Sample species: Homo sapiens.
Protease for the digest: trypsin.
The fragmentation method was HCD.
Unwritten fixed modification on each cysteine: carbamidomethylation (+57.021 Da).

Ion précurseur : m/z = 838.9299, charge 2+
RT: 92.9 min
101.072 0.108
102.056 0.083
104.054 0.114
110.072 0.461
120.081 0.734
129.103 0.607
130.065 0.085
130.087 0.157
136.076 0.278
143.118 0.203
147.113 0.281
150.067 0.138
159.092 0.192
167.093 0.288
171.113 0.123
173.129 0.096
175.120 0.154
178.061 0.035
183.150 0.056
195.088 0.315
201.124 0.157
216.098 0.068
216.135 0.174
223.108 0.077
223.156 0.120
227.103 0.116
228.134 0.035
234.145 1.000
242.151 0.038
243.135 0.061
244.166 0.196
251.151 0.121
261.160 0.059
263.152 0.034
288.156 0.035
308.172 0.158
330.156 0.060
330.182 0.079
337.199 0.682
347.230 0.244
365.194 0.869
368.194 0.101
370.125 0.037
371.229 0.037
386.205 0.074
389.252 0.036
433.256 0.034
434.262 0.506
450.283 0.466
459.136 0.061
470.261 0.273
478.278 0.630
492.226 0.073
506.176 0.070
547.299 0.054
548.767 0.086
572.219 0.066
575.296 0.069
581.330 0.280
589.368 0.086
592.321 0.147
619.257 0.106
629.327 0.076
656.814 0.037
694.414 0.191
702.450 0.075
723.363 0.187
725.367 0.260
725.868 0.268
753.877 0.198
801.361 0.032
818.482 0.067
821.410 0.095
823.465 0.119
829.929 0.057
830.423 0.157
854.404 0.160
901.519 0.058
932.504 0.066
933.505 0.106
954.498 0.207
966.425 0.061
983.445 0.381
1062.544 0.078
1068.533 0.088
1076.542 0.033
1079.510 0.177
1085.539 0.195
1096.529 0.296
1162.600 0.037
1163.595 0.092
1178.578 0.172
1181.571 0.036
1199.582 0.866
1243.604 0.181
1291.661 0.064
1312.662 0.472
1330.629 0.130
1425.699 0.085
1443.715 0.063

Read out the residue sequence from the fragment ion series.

The precursor at m/z 838.9299 with charge 2+ has a neutral mass of 1675.845 Da.

Series: y; read from: C-terminus; start: water plus a proton (19.018):
y1 147.113: +128.095 = K
y2 234.145: +87.032 = S
y3 347.230: +113.085 = L/I
y4 434.262: +87.032 = S
y5 581.330: +147.068 = F
y6 694.414: +113.084 = L/I
y7 823.465: +129.051 = E
y8 954.498: +131.033 = M
y9 1085.539: +131.041 = M
y10 1199.582: +114.043 = N
y11 1312.662: +113.080 = L/I
The last y ion falls 364.19 short of MH+, which corresponds to a stretch that the mass alone does not identify

b ions in order from the N-terminus, measured from a proton (1.007):
b2 171.113: +170.106 = a gap (could be A + V, or G + L/I, in either order)
b3 228.134: +57.021 = G
b4 365.194: +137.060 = H
b5 478.278: +113.084 = L/I
b6 592.321: +114.043 = N
b7 723.363: +131.042 = M
b8 854.404: +131.041 = M
b9 983.445: +129.041 = E
b10 1096.529: +113.084 = L/I
b11 1243.604: +147.075 = F
b12 1330.629: +87.025 = S
b13 1443.715: +113.086 = L/I
Between the last b ion and the whole peptide (MH+ - H2O): 215.13 = a gap (could be K + S, in either order)

These steps get as far as <gap 170.106>GHLNMMELFSLSK, leaving the gaps open. Mass does not tell L from I, so L stands for either.

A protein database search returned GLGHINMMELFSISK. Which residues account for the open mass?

GL weighs 170.106, for the gap of 170.106.
The peptide's calculated mass is 1675.843 Da.

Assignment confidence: confident, 99%
Fragment annotation:
| m/z | ion |
|---|---|
| 147.113 | y1 |
| 234.145 | y2 |
| 347.230 | y3 |
| 434.262 | y4 |
| 581.330 | y5 |
| 694.414 | y6 |
| 823.465 | y7 |
| 954.498 | y8 |
| 1085.539 | y9 |
| 1199.582 | y10 |
| 1312.662 | y11 |
| 725.367 | y12²⁺ |
| 753.877 | y13²⁺ |
| 171.113 | b2 |
| 228.134 | b3 |
| 365.194 | b4 |
| 478.278 | b5 |
| 592.321 | b6 |
| 723.363 | b7 |
| 854.404 | b8 |
| 983.445 | b9 |
| 492.226 | b9²⁺ |
| 1096.529 | b10 |
| 548.767 | b10²⁺ |
| 1243.604 | b11 |
| 1330.629 | b12 |
| 1443.715 | b13 |
| 129.103 | y1-H2O |
| 130.087 | y1-NH3 |
| 216.135 | y2-H2O |
| 1181.571 | y10-H2O |
| 575.296 | b6-NH3 |
| 966.425 | b9-NH3 |
| 1079.510 | b10-NH3 |
| 656.814 | b12-H2O²⁺ |
| 1425.699 | b13-H2O |
| 143.118 | a2 |
| 337.199 | a4 |
| 450.283 | a5 |
| 1068.533 | a10 |
| 829.929 | prec-H2O²⁺ |
| 830.423 | prec-NH3²⁺ |
| 167.093 | int. GH-CO |
| 173.129 | int. SI-CO |
| 195.088 | int. GH |
| 201.124 | int. SI |
| 223.156 | int. HI-CO |
| 243.135 | int. EL |
| 251.151 | int. HI |
| 261.160 | int. LF |
| 288.156 | int. SIS |
| 308.172 | int. LGH |
| 506.176 | int. NMME |
| 102.056 | imm(E) |
| 104.054 | imm(M) |
| 110.072 | imm(H) |
| 120.081 | imm(F) |
| 725.868 | y12²⁺+i |